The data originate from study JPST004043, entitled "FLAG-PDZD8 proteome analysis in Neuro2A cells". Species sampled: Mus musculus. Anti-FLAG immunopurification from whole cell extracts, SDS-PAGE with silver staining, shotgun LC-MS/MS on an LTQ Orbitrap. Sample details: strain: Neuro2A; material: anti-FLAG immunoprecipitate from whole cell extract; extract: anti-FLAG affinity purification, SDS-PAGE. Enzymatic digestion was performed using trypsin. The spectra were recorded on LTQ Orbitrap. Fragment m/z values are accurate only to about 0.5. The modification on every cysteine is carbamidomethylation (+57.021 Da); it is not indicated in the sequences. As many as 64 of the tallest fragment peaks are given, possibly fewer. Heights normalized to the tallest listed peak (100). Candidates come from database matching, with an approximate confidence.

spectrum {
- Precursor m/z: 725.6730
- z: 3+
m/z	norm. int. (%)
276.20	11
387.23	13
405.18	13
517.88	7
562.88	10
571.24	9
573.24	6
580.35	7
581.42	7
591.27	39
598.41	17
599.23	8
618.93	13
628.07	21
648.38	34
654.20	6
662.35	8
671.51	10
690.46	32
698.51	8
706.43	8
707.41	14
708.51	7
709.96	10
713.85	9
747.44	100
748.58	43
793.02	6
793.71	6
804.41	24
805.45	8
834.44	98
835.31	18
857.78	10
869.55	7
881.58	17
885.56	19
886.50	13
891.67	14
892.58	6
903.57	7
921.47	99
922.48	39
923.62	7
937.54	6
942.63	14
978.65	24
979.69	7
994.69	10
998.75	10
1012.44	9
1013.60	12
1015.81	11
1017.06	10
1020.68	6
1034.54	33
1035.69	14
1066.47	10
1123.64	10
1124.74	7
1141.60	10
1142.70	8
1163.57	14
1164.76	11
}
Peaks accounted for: -
Possible peptides: unassigned
Measured neutral mass: 2173.997 Da